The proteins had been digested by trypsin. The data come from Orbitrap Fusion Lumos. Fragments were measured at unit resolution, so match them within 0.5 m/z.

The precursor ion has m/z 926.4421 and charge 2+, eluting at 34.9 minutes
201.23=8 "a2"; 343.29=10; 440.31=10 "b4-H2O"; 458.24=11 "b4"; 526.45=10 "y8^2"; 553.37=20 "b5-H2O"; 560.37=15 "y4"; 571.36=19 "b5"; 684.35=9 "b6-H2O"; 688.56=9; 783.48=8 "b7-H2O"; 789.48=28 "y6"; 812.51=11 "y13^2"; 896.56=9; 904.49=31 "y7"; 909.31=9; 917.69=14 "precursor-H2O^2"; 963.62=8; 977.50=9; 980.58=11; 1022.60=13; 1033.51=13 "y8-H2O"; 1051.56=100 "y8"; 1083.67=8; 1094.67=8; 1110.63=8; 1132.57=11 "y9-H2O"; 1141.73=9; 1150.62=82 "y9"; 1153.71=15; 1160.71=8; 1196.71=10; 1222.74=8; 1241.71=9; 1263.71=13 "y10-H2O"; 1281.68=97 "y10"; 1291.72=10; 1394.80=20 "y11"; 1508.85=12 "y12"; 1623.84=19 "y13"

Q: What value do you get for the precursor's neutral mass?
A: First m/z − 1.00728, then × 2: 1850.870 Da.

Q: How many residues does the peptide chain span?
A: 15 residues.

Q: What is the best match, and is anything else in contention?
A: EVDNLMVFDNDAWRK, probability 99%

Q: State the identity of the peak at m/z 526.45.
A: m/z 526.45 represents y8^2, namely the last 8 residues (FDNDAWRK), charge 2+.

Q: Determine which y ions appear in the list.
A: y4, y6, y7, y8, y9, y10, y11, y12 and y13.

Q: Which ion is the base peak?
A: What appears at m/z 1051.56 is y8, namely the last 8 residues (FDNDAWRK), charge 1+.

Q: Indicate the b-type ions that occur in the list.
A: b4 and b5.